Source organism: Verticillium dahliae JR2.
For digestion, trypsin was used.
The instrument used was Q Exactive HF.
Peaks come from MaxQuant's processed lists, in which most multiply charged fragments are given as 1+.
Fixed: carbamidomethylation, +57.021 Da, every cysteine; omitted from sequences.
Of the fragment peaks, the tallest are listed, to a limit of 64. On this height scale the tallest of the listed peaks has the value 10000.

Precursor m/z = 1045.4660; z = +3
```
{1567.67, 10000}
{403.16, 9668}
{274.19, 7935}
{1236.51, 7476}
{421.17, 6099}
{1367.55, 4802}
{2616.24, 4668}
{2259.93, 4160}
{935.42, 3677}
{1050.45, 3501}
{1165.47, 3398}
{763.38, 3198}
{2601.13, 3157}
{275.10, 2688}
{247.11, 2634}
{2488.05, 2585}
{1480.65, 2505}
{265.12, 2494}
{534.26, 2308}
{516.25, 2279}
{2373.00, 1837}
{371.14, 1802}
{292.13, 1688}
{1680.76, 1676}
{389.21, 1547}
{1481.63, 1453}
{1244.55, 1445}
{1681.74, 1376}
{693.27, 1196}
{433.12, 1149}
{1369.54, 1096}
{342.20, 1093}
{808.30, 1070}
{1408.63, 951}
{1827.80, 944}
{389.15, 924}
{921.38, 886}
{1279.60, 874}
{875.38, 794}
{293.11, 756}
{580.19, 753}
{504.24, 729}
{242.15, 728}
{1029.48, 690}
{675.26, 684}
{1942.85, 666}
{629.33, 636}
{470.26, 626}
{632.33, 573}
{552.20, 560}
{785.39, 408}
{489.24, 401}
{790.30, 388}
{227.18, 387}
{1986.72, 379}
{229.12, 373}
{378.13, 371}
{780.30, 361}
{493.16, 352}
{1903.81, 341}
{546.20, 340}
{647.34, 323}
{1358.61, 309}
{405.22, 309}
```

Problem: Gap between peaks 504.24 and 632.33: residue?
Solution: Peak-to-peak difference 128.09; matches lysine (K), residue mass 128.09.

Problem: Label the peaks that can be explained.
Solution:
m/z 274.19: y2
m/z 389.21: y3
m/z 504.24: y4
m/z 632.33: y5
m/z 763.38: y6
m/z 935.42: y8
m/z 1050.45: y9
m/z 1165.47: y10
m/z 1236.51: y11
m/z 1367.55: y12
m/z 1480.65: y13
m/z 1567.67: y14
m/z 1680.76: y15
m/z 1827.80: y16
m/z 1942.85: y17
m/z 2259.93: y20
m/z 2373.00: y21
m/z 2488.05: y22
m/z 1244.55: y22^2+
m/z 2601.13: y23
m/z 293.11: b2
m/z 421.17: b3
m/z 534.26: b4
m/z 647.34: b5
m/z 275.10: b2-H2O
m/z 403.16: b3-H2O
m/z 516.25: b4-H2O
m/z 629.33: b5-H2O
m/z 265.12: a2
m/z 227.18: LL internal
m/z 229.12: LD internal
m/z 242.15: QL internal
m/z 292.13: YQ internal
m/z 342.20: LLD internal
m/z 433.12: SDDD internal
m/z 493.16: DDDF internal

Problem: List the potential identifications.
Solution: EYQLLDISDDDFLSLMADDGDMKDDVR
Probability: 0.99
Competing matches: -